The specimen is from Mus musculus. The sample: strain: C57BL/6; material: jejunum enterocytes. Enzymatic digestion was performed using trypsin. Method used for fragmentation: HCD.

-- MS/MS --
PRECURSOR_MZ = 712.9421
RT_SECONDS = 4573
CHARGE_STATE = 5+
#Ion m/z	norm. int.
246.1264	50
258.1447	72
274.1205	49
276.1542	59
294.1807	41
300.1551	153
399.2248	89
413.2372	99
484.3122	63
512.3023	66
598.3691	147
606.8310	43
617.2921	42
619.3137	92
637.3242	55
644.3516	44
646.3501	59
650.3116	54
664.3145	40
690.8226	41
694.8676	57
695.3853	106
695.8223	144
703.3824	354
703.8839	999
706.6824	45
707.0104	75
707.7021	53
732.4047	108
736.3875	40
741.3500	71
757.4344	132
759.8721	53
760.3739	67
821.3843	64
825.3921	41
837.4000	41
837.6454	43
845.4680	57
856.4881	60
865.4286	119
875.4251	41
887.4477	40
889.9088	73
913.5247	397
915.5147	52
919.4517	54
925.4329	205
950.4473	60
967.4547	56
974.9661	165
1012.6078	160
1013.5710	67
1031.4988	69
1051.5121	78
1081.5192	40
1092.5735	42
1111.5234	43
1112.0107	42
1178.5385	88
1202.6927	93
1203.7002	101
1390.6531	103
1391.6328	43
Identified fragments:
mz,ion
258.1447,y2-H2O
276.1542,y2
617.2921,y17+++
646.3501,y5
650.3116,y18+++
695.8223,y13++
741.3500,y20+++
759.8721,y14++
760.3739,y14++ iso1
889.9088,y16++
925.4329,y17++
950.4473,b8-NH3
967.4547,b8
974.9661,y18++
1031.4988,y19++
1111.5234,y20++
1390.6531,y13
1391.6328,b25-H2O++
Proposed peptide: DVM[Oxidation]QNHLLQMLC[Carbamidomethyl]LVAMEKPATTGSDDVRDEK
Chance of being right: 70%
Other possibilities: DVMQNHLLQM[Oxidation]LC[Carbamidomethyl]LVAMEKPATTGSDDVRDEK (confidence 20%)
Protein match: Glucose-6-phosphate 1-dehydrogenase X (G6pdx, Q00612)
Protein's organism: Mus musculus
Probably co-isolated: IGELVGVLVNHFK, 2+, precursor 712.92. Ions: y2 294.1807, b3 300.1551, b4 413.2372, y5 644.3516, y6 757.4344, y8 913.5247